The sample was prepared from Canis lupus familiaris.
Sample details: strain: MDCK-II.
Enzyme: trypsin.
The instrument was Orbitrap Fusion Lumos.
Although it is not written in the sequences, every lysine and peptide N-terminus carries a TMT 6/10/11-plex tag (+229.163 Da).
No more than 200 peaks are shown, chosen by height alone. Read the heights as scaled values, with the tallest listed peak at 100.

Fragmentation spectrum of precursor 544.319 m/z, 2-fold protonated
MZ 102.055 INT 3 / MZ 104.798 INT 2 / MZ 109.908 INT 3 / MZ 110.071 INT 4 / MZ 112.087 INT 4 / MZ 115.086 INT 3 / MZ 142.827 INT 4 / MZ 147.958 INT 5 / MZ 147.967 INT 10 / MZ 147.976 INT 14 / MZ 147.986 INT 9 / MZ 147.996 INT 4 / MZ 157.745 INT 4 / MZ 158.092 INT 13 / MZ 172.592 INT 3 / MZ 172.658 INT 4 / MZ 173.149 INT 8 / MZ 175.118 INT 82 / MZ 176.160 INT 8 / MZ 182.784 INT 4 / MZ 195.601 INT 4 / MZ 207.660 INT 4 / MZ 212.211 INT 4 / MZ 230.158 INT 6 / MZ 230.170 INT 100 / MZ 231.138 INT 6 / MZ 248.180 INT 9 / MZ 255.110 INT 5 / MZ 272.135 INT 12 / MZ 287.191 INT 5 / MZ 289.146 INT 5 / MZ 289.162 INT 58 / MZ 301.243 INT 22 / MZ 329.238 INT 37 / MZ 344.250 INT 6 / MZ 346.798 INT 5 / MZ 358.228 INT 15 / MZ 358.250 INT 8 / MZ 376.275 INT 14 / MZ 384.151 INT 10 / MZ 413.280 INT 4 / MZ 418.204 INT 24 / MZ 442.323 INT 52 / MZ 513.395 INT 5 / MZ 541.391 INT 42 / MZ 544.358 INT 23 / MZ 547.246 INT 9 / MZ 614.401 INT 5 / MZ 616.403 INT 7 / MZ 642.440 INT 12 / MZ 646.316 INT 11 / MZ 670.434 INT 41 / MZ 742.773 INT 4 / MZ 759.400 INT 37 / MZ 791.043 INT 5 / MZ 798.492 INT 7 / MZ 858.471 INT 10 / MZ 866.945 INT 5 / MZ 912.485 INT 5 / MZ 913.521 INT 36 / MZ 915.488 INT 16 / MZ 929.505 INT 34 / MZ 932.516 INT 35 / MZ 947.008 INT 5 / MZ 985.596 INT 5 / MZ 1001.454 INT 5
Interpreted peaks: 175.118 y1 +R, 418.204 y3 +QD, 547.246 y4 +E, 646.316 y5 +V, 759.400 y6 +L, 329.238 b1 +V, 442.323 b2 +L, 541.391 b3 +V, 670.434 b4 +E, 798.492 b5 +Q, 913.521 b6 +D, 158.092 y1-NH3, 272.135 y2-H2O, 301.243 a1, 513.395 a3, 642.440 a4, 102.055 immonium E, 112.087 immonium R-NH3, 230.170 intact tag
Leading candidate: VLVEQDR [very strong]
Modified residues: only the fixed ones
Elemental formula: C44[13C]4H83N12[15N]O15
Calculated monoisotopic mass: 1086.6236 Da
Intensity explained: 56%
Cleavages seen: 6 of 6
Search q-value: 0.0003
Source protein: KIAA1217 (KIAA1217, A0A8P0S9T5)
Protein's organism: Canis lupus
Residues the ladder does not order: none